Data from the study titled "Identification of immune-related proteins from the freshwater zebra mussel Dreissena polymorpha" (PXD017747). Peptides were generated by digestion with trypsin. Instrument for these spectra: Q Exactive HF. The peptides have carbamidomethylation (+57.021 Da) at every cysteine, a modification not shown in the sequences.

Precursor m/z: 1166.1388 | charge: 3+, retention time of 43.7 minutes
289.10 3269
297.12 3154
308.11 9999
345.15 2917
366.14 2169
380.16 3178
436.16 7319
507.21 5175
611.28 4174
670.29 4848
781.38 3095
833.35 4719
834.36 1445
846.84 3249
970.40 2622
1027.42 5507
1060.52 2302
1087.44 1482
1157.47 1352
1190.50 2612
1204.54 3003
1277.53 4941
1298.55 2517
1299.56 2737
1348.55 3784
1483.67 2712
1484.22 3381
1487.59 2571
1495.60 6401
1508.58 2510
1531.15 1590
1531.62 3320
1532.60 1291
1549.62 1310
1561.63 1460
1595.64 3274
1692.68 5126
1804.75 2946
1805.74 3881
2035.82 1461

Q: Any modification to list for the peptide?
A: No, none.

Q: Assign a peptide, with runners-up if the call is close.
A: FCQAPSNVRPCEDENPSCASYGHYYCEAK [very high]

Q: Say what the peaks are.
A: internal CQ at 289.10, b2 at 308.11, b3 at 436.16, b4 at 507.21, y5 at 670.29, y6 at 833.35, y14(2+) at 846.84, y7 at 970.40, y8 at 1027.42, b9 at 1060.52, y9 at 1190.50, y10 at 1277.53, b11-18 at 1299.56, y11 at 1348.55, b25(2+) at 1495.60, y12 at 1508.58, y26(2+) at 1531.15, b13 at 1561.63, y13 at 1595.64, y14 at 1692.68, b15 at 1804.75, b15 M+1 at 1805.74

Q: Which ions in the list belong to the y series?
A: y5, y6, y7, y8, y9, y10, y11, y12, y13, y14 and y26.

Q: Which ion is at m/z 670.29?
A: Ion y5 is the peak at m/z 670.29: the last 5 residues (YCEAK), charge 1+.

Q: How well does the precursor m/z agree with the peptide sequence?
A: The error is -1.9 ppm, given a calculated m/z of 1166.1410.